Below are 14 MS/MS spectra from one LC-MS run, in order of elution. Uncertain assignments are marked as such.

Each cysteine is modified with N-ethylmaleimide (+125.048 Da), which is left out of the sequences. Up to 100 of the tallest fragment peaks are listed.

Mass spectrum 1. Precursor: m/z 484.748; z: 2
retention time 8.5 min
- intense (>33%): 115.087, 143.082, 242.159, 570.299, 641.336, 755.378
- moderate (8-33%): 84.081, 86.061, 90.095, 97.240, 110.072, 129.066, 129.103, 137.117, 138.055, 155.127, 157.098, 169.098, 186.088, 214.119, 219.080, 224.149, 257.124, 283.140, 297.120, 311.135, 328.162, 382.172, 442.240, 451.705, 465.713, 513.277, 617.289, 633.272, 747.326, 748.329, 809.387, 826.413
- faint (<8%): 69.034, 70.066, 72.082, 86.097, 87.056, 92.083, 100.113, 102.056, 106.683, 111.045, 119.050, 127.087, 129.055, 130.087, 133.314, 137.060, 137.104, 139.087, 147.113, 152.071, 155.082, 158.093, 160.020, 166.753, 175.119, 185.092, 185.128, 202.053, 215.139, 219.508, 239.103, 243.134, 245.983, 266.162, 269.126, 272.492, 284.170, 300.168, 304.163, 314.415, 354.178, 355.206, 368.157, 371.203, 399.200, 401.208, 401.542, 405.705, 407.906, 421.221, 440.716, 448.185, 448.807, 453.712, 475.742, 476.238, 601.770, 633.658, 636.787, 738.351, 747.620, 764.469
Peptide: AAANAGASAEK[Label:13C(6)15N(2)]
Reliability: 0.99
Could also be: -
Peak labels: 87.056 -> Imm-N | 102.056 -> Imm-E | 115.087 -> a2 | 129.066 -> int AG | 137.117 -> y1-H2O | 143.082 -> b2 | 155.127 -> y1 | 158.093 -> int AN-CO | 186.088 -> int AN | 214.119 -> b3 | 257.124 -> int AAN | 266.162 -> y2-H2O | 284.170 -> y2 | 300.168 -> a4 | 311.135 -> b4-NH3 | 328.162 -> b4 | 355.206 -> y3 | 371.203 -> a5 | 382.172 -> b5-NH3 | 399.200 -> b5 | 440.716 -> y10-NH3++ | 442.240 -> y4 | 475.742 -> p-H2O++ | 476.238 -> p-NH3++ | 513.277 -> y5 | 570.299 -> y6 | 641.336 -> y7 | 738.351 -> y8-NH3 | 755.378 -> y8 | 809.387 -> y9-NH3 | 826.413 -> y9

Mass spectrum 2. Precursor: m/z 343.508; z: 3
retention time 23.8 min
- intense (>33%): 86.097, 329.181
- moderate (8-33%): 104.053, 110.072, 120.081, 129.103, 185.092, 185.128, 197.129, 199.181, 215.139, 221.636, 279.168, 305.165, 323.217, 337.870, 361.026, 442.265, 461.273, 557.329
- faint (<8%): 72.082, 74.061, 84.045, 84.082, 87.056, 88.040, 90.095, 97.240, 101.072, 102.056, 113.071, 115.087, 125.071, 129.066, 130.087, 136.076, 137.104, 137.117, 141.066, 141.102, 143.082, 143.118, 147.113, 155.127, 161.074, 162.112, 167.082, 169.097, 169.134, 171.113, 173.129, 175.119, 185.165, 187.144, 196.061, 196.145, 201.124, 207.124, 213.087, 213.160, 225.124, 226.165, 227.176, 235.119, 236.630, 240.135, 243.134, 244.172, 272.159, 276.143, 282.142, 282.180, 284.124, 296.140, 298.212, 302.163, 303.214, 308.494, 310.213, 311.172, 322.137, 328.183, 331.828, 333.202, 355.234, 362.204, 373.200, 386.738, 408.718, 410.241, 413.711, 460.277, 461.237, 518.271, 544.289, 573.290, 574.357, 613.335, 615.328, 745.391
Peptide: DPAGMPHPAK[Label:13C(6)15N(2)]
Reliability: 0.90
Could also be: -
Peak labels: 88.040 -> a1 | 104.053 -> Imm-M | 110.072 -> Imm-H | 137.117 -> y1-H2O | 155.127 -> y1 | 162.112 -> y3++ | 185.092 -> a2 | 213.087 -> b2 | 226.165 -> y2 | 279.168 -> y5++ | 284.124 -> b3 | 305.165 -> y9+++ | 323.217 -> y3 | 373.200 -> y7++ | 408.718 -> y8++ | 442.265 -> y4-H2O | 460.277 -> y4 | 557.329 -> y5 | 745.391 -> y7

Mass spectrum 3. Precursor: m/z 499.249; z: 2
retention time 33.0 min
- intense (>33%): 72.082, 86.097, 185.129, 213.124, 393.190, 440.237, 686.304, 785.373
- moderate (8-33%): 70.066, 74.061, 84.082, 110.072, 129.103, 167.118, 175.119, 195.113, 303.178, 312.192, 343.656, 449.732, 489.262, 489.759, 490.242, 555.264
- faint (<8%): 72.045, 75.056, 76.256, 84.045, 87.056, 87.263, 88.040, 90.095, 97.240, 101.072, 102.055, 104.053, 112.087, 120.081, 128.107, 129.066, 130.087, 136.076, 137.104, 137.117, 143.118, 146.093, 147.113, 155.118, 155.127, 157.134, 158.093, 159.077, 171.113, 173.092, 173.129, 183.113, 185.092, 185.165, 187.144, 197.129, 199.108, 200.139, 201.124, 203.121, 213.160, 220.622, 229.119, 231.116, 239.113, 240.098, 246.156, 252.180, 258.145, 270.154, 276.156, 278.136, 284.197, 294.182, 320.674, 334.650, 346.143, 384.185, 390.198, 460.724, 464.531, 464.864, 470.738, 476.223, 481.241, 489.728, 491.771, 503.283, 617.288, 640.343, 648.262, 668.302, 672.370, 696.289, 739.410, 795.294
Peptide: [Acetyl]-GLVMDHGAR
Reliability: 0.70
Could also be: -
Peak labels: 72.045 -> a1 | 72.082 -> Imm-V | 86.097 -> Imm-L/I | 88.040 -> Imm-D | 101.072 -> int GA-CO | 104.053 -> Imm-M | 110.072 -> Imm-H | 112.087 -> Imm-R-NH3 | 129.066 -> int GA | 158.093 -> y1-NH3 | 175.119 -> y1 | 185.129 -> a2 | 185.165 -> int LV-CO | 195.113 -> b2-H2O | 203.121 -> int VM-CO | 213.124 -> b2 | 213.160 -> int LV | 220.622 -> y4++ | 231.116 -> int VM | 246.156 -> y2 | 278.136 -> y5++ | 284.197 -> a3 | 294.182 -> b3-H2O | 303.178 -> y3 | 312.192 -> b3 | 334.650 -> y6-H2O++ | 343.656 -> y6++ | 346.143 -> int VMD | 384.185 -> y7-H2O++ | 393.190 -> y7++ | 440.237 -> y4 | 449.732 -> y8++ | 490.242 -> p-H2O++ | 555.264 -> y5 | 686.304 -> y6 | 785.373 -> y7

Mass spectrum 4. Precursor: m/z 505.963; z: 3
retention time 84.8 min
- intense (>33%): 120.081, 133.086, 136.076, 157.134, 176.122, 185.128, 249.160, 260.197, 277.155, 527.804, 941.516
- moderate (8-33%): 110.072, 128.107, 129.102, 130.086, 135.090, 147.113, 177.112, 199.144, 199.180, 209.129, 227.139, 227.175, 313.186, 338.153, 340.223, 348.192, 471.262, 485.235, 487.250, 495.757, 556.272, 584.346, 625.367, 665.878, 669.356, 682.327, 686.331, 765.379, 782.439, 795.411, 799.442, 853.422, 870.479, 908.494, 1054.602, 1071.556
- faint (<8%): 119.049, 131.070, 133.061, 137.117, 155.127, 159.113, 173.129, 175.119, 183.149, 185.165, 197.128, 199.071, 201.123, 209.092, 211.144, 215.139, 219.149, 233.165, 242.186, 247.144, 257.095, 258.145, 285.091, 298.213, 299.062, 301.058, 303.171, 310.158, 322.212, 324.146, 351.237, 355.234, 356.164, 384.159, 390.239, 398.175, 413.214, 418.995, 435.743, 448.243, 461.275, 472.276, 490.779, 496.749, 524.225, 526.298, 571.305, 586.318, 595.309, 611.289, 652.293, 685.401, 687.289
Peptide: ALYLIAANGRPDIK as its M+1 isotope
Reliability: 0.99
Could also be: -
Peak labels: 129.102 -> y1-H2O | 130.086 -> y1-NH3 | 136.076 -> Imm-Y | 147.113 -> y1 | 157.134 -> a2 | 185.128 -> b2 | 199.180 -> int LI-CO | 227.175 -> int LI | 242.186 -> y2-H2O | 249.160 -> int LY-CO | 260.197 -> y2 | 277.155 -> int LY | 298.213 -> int LIA | 348.192 -> b3 | 390.239 -> int LYL | 435.743 -> y8++ | 461.275 -> b4 | 471.262 -> y9++ | 472.276 -> y4 | 527.804 -> y10++ | 584.346 -> y11++ | 665.878 -> y12++ | 685.401 -> y6 | 799.442 -> y7 | 870.479 -> y8 | 941.516 -> y9 | 1054.602 -> y10

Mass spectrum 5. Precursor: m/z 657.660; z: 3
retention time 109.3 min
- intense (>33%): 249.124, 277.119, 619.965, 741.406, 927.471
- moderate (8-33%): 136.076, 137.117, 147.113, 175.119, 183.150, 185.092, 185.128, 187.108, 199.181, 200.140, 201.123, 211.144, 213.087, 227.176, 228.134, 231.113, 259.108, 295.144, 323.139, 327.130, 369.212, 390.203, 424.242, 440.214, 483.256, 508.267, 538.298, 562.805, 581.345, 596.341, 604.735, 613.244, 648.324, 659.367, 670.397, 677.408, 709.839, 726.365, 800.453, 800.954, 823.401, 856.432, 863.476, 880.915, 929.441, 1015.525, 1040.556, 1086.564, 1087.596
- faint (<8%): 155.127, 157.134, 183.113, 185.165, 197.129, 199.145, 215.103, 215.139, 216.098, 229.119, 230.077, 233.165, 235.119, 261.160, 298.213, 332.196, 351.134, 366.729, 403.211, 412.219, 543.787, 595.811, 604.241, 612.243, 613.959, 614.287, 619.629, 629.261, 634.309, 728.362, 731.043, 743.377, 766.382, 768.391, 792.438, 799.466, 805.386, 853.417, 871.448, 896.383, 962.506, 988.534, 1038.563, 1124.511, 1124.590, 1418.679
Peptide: LPDNICDLDDK[Label:13C(6)15N(2)]LNPSR[Label:13C(6)15N(4)]
Reliability: 0.99
Could also be: -
Peak labels: 183.150 -> a2 | 185.128 -> y1 | 211.144 -> b2 | 327.130 -> int PDN | 366.729 -> y6++ | 369.212 -> y3 | 412.219 -> a4 | 424.242 -> y7++ | 440.214 -> b4 | 483.256 -> y4 | 538.298 -> y9++ | 595.811 -> y10++ | 596.341 -> y5 | 619.965 -> y15+++ | 709.839 -> y11++ | 766.382 -> y12++ | 823.401 -> y13++ | 880.915 -> y14++ | 896.383 -> b7 | 929.441 -> y15++ | 962.506 -> y8 | 1418.679 -> y11

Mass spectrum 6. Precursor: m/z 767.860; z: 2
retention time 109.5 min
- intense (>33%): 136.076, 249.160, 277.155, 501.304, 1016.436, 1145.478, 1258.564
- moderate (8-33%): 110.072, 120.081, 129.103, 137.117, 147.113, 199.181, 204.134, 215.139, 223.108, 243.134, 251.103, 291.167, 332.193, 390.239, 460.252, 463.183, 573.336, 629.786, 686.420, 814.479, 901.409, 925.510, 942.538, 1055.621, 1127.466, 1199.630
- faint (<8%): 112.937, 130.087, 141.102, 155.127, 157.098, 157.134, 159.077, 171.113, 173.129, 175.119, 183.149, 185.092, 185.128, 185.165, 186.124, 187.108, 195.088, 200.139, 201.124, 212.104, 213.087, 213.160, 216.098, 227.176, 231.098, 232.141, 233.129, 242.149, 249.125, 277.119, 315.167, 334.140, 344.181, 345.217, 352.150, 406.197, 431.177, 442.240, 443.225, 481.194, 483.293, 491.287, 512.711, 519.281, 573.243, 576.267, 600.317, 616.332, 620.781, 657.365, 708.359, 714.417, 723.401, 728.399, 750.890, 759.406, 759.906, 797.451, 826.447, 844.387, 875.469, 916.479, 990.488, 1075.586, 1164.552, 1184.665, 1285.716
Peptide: YLLEN[Deamidated]GCDPISGK
Reliability: 0.99
Could also be: -
Peak labels: 129.103 -> y1-H2O | 130.087 -> y1-NH3 | 136.076 -> Imm-Y | 147.113 -> y1 | 173.129 -> int IS-CO | 185.092 -> int DP-CO | 186.124 -> y2-H2O | 187.108 -> y2-NH3 | 199.181 -> int LL-CO | 201.124 -> int IS | 204.134 -> y2 | 213.087 -> int DP | 215.139 -> int LE-CO | 227.176 -> int LL | 243.134 -> int LE | 249.160 -> a2 | 277.155 -> b2 | 291.167 -> y3 | 390.239 -> b3 | 483.293 -> y5-H2O | 491.287 -> a4 | 501.304 -> y5 | 519.281 -> b4 | 573.243 -> y10++ | 616.332 -> y6 | 620.781 -> y11-H2O++ | 629.786 -> y11++ | 844.387 -> y7 | 901.409 -> y8 | 1016.436 -> y9 | 1127.466 -> y10-H2O | 1145.478 -> y10 | 1258.564 -> y11

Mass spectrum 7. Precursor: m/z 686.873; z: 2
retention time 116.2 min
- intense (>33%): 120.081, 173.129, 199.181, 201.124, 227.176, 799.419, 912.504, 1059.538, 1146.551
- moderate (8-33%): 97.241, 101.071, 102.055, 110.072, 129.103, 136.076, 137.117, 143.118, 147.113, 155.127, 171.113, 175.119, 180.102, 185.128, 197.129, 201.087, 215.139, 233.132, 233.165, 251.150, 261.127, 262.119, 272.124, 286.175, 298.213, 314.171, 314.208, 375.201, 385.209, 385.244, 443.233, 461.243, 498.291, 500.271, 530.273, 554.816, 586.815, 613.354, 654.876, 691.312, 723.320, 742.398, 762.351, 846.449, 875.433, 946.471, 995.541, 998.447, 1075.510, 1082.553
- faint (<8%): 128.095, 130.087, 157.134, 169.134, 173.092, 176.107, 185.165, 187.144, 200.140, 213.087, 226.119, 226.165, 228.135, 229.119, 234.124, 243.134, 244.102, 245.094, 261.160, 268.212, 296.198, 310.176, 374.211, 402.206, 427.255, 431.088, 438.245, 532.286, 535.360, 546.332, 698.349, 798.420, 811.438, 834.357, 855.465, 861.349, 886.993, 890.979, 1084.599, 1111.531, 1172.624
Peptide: SLIM[Oxidation]LGEIDVTR[Label:13C(6)15N(4)]
Reliability: 0.99
Could also be: -
Peak labels: 102.055 -> Imm-E | 173.129 -> a2 | 185.128 -> y1 | 201.124 -> b2 | 286.175 -> y2 | 296.198 -> b3-H2O | 314.208 -> b3 | 374.211 -> int LIM[Oxidation] | 385.244 -> y3 | 443.233 -> b4-H2O | 461.243 -> b4 | 500.271 -> y4 | 530.273 -> y9++ | 554.816 -> y10-CH4SO++ | 586.815 -> y10++ | 613.354 -> y5 | 654.876 -> p-CH4SO++ | 742.398 -> y6 | 799.419 -> y7 | 855.465 -> b8-H2O | 912.504 -> y8 | 995.541 -> y9-CH4SO | 1059.538 -> y9 | 1172.624 -> y10

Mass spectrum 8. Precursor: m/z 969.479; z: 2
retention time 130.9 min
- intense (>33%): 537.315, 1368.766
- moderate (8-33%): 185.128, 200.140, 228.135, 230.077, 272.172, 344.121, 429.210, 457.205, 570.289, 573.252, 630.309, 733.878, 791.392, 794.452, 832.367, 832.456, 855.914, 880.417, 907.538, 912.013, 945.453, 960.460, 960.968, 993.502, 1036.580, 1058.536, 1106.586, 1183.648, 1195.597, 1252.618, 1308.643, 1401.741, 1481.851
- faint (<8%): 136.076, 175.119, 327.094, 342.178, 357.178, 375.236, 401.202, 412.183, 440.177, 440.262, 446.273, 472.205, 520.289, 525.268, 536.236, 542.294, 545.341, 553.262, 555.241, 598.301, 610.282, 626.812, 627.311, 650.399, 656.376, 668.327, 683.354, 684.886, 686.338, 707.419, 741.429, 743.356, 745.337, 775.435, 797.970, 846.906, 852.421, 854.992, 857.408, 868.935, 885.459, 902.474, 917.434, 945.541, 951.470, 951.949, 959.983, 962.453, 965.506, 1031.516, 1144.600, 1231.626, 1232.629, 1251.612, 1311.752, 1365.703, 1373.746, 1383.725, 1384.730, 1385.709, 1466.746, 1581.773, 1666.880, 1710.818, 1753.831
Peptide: NIEDTLGHLLSDTQTDR[Label:13C(6)15N(4)]
Reliability: 0.99
Could also be: -
Peak labels: 185.128 -> y1 | 200.140 -> a2 | 228.135 -> b2 | 357.178 -> b3 | 401.202 -> y3 | 472.205 -> b4 | 555.241 -> b5-H2O | 573.252 -> b5 | 598.301 -> y10++ | 626.812 -> y11++ | 630.309 -> y5 | 668.327 -> b6-H2O | 683.354 -> y12++ | 686.338 -> b6 | 733.878 -> y13++ | 743.356 -> b7 | 745.337 -> y6 | 791.392 -> y14++ | 832.367 -> y7 | 846.906 -> y15-H2O++ | 852.421 -> a8 | 855.914 -> y15++ | 880.417 -> b8 | 945.453 -> y8 | 960.968 -> p-NH3++ | 965.506 -> a9 | 993.502 -> b9 | 1058.536 -> y9 | 1106.586 -> b10 | 1195.597 -> y10 | 1252.618 -> y11 | 1308.643 -> b12 | 1365.703 -> y12 | 1466.746 -> y13 | 1581.773 -> y14 | 1710.818 -> y15 | 1753.831 -> b16

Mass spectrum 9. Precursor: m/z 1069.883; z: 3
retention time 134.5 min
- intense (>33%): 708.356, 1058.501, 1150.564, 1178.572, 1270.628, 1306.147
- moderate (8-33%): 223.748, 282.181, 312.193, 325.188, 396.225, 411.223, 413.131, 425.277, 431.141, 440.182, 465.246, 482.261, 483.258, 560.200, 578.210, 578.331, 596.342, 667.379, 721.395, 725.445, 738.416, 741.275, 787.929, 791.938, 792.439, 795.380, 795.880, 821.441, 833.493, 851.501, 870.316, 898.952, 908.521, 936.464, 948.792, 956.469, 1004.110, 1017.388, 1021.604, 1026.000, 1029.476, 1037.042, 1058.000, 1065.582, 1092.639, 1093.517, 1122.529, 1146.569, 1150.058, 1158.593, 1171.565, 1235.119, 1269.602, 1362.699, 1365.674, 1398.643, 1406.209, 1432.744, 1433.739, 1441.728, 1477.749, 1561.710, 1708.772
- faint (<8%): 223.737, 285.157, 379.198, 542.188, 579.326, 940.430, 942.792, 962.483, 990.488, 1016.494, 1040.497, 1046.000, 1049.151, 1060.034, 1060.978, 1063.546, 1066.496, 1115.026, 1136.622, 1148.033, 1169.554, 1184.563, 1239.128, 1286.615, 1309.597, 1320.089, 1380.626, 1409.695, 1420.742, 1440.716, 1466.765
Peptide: NPLASLAALGLAGM[Oxidation]NPASTGGINHTGELSASAAR as its M+1 isotope
Reliability: 0.90
Could also be: -
Peak labels: 282.181 -> int PLA | 285.157 -> int GIN | 325.188 -> b3 | 379.198 -> b4-NH3 | 396.225 -> b4 | 465.246 -> b5-H2O | 483.258 -> b5 | 578.331 -> b6-H2O | 596.342 -> b6 | 667.379 -> b7 | 721.395 -> b8-NH3 | 738.416 -> b8 | 833.493 -> b9-H2O | 851.501 -> b9 | 898.952 -> y19++ | 908.521 -> b10 | 962.483 -> y10 | 1021.604 -> b11 | 1026.000 -> y22-CH4SO++ | 1058.000 -> y22++ | 1058.501 -> y22++ isotope | 1063.546 -> p-H2O+++ | 1092.639 -> b12 | 1093.517 -> y23++ | 1146.569 -> y25-CH4SO++ | 1150.058 -> y24++ | 1150.564 -> y24++ isotope | 1169.554 -> y25-H2O++ | 1178.572 -> y25++ | 1235.119 -> y26++ | 1270.628 -> y27++ | 1306.147 -> y28++ | 1362.699 -> y29++ | 1406.209 -> y30++ | 1440.716 -> y15 | 1441.728 -> y31++

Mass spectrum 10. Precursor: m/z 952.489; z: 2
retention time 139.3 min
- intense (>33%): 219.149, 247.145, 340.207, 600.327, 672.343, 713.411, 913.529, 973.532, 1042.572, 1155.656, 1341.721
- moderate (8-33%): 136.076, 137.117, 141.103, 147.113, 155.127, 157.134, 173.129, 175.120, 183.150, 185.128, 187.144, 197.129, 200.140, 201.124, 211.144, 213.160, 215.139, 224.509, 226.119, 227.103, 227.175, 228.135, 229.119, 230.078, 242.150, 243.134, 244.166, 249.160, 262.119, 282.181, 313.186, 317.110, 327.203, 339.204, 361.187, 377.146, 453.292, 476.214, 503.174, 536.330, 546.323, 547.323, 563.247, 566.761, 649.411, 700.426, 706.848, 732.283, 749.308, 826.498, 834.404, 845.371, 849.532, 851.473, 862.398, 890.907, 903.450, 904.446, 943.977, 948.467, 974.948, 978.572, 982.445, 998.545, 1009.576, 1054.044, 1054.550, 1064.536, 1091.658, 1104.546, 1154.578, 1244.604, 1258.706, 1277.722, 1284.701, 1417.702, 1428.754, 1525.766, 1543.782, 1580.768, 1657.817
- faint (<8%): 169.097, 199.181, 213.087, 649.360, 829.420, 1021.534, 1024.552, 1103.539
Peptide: VFNDSGEIESIIM[Oxidation]LGQK[Label:13C(6)15N(2)]
Reliability: 0.99
Could also be: -
Peak labels: 137.117 -> y1-H2O | 155.127 -> y1 | 173.129 -> int SI-CO | 199.181 -> int II-CO | 201.124 -> int SI | 215.139 -> int EI-CO | 219.149 -> a2 | 227.175 -> int II | 230.078 -> int ND | 243.134 -> int EI | 247.145 -> b2 | 262.119 -> int FN | 317.110 -> int NDS | 340.207 -> y3 | 361.187 -> b3 | 377.146 -> int FND | 453.292 -> y4 | 476.214 -> b4 | 536.330 -> y5-CH4SO | 563.247 -> b5 | 600.327 -> y5 | 649.411 -> y6-CH4SO | 713.411 -> y6 | 732.283 -> b7-NH3 | 749.308 -> b7 | 826.498 -> y7 | 829.420 -> y15++ | 834.404 -> a8 | 845.371 -> b8-NH3 | 849.532 -> y8-CH4SO | 862.398 -> b8 | 913.529 -> y8 | 943.977 -> p-NH3++ | 978.572 -> y9-CH4SO | 1024.552 -> y9-H2O | 1042.572 -> y9 | 1091.658 -> y10-CH4SO | 1155.656 -> y10 | 1277.722 -> y12-CH4SO | 1284.701 -> y11 | 1341.721 -> y12 | 1428.754 -> y13 | 1525.766 -> y14-H2O | 1543.782 -> y14 | 1657.817 -> y15

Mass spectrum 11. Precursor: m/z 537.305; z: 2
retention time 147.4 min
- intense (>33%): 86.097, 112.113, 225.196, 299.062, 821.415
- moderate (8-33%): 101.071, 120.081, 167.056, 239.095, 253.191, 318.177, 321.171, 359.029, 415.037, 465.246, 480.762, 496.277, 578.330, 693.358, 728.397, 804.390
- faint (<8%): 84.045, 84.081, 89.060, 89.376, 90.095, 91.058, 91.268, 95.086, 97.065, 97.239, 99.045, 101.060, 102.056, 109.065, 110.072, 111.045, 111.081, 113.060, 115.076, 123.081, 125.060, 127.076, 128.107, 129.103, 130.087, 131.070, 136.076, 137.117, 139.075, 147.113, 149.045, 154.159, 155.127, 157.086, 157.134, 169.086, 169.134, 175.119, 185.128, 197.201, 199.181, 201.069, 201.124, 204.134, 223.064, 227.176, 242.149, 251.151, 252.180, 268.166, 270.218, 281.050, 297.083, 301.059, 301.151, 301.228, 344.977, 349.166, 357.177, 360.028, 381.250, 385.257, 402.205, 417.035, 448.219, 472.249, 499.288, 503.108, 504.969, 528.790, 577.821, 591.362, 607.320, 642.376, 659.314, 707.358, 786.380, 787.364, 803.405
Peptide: [Delta:H(2)C(2)]-LLQDLFNGK
Reliability: 0.80
Could also be: -
Peak labels: 84.045 -> Imm-Q-NH3 | 84.081 -> Imm-K-NH3 | 86.097 -> Imm-L/I | 101.071 -> Imm-Q | 112.113 -> a1 | 120.081 -> Imm-F | 129.103 -> y1-H2O | 130.087 -> y1-NH3 | 147.113 -> y1 | 204.134 -> y2 | 225.196 -> a2 | 242.149 -> int LQ | 253.191 -> b2 | 301.151 -> y3-NH3 | 318.177 -> y3 | 357.177 -> int LQD | 381.250 -> b3 | 402.205 -> y7-H2O++ | 448.219 -> y4-NH3 | 465.246 -> y4 | 496.277 -> b4 | 528.790 -> p-NH3++ | 578.330 -> y5 | 693.358 -> y6 | 803.405 -> y7-H2O | 804.390 -> y7-NH3 | 821.415 -> y7

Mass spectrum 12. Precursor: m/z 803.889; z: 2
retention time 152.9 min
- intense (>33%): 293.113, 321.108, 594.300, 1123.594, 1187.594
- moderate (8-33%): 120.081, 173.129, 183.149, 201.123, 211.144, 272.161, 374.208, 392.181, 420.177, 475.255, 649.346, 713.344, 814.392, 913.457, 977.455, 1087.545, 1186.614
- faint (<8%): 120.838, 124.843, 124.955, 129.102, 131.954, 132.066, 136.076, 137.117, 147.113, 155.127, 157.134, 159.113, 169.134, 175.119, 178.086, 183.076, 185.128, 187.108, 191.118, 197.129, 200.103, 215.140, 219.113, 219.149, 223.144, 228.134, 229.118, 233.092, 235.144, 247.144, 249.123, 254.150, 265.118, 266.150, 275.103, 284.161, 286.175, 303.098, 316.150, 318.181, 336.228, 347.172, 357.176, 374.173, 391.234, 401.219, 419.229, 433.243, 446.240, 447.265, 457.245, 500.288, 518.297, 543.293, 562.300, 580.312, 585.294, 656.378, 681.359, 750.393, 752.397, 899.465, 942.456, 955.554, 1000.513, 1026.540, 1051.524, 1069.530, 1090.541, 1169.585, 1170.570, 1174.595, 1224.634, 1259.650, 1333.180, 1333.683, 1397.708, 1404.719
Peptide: [Acetyl]-DYVPLYTPFFM[Oxidation]R
Reliability: 0.80
Could also be: -
Peak labels: 120.081 -> Imm-F | 136.076 -> Imm-Y | 169.134 -> int VP-CO | 175.119 -> y1 | 183.149 -> int PL-CO | 197.129 -> int VP | 211.144 -> int PL | 265.118 -> int YT | 293.113 -> a2 | 303.098 -> b2-H2O | 321.108 -> b2 | 374.208 -> int PLY | 392.181 -> a3 | 420.177 -> b3 | 475.255 -> int PLYT | 562.300 -> y9-CH4SO++ | 585.294 -> y9-H2O++ | 594.300 -> y9++ | 649.346 -> y5-CH4SO | 713.344 -> y5 | 750.393 -> y6-CH4SO | 814.392 -> y6 | 913.457 -> y7-CH4SO | 977.455 -> y7 | 1026.540 -> y8-CH4SO | 1090.541 -> y8 | 1123.594 -> y9-CH4SO | 1169.585 -> y9-H2O | 1170.570 -> y9-NH3 | 1187.594 -> y9

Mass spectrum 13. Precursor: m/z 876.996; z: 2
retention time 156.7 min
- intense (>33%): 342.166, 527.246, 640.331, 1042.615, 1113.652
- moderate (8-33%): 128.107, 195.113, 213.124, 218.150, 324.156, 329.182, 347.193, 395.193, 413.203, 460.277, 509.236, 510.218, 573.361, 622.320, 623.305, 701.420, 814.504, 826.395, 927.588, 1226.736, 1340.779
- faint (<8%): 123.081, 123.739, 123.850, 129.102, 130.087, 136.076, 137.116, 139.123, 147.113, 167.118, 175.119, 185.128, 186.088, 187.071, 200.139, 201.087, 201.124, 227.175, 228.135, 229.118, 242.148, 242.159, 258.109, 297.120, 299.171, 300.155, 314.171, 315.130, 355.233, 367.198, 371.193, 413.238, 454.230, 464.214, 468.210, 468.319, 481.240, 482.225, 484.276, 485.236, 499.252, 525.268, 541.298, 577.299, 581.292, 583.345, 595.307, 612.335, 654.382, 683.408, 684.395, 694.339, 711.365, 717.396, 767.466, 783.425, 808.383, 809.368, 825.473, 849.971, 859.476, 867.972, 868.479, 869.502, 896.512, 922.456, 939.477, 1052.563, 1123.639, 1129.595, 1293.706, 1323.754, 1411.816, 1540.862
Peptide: none found

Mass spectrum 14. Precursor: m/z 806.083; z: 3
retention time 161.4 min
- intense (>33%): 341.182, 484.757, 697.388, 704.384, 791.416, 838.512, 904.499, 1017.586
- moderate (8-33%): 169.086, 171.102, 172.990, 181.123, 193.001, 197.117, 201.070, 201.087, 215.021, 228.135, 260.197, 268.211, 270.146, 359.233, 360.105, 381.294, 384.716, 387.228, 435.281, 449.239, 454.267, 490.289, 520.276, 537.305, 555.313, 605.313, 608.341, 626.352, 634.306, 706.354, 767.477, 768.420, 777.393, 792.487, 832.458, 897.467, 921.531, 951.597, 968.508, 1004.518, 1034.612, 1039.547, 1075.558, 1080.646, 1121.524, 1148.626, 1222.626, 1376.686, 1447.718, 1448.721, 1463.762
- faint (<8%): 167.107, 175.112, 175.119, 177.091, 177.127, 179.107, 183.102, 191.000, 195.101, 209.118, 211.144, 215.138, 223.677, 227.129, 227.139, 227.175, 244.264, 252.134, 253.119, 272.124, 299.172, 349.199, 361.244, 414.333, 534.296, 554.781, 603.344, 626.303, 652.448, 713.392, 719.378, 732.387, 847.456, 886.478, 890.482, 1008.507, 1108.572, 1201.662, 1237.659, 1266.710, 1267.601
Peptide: INTDIYQELRQ[Deamidated]AAEAHRQTR as its M+2 isotope
Reliability: 0.40
Could also be: IN[Deamidated]TDIYQELRQAAEAHRQTR as its M+2 isotope [0.15]; INTDIYQELRQAAEAHRQTR as its M+3 isotope [0.15]; INTDIYQ[Deamidated]ELRQAAEAHRQTR as its M+2 isotope [0.10]
Peak labels (top candidate): 175.119 -> y1 | 228.135 -> b2 | 349.199 -> y5++ | 384.716 -> y6++ | 449.239 -> y7++ | 484.757 -> y8++ | 520.276 -> y9++ | 697.388 -> y5 | 768.420 -> y6 | 897.467 -> y7 | 968.508 -> y8 | 1039.547 -> y9

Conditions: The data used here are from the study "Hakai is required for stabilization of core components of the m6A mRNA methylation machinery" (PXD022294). The sample was sourced from Drosophila melanogaster. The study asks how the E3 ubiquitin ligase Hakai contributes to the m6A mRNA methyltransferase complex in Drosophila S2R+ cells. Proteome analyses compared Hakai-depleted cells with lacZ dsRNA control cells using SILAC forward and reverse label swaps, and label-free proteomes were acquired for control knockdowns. Sample details: strain: S2R+; material: cells; silac mix: Hakai knockdown (heavy) vs lacZ control knockdown (light), forward. Digestion protease: trypsin. Instrument: Q Exactive Plus, HCD.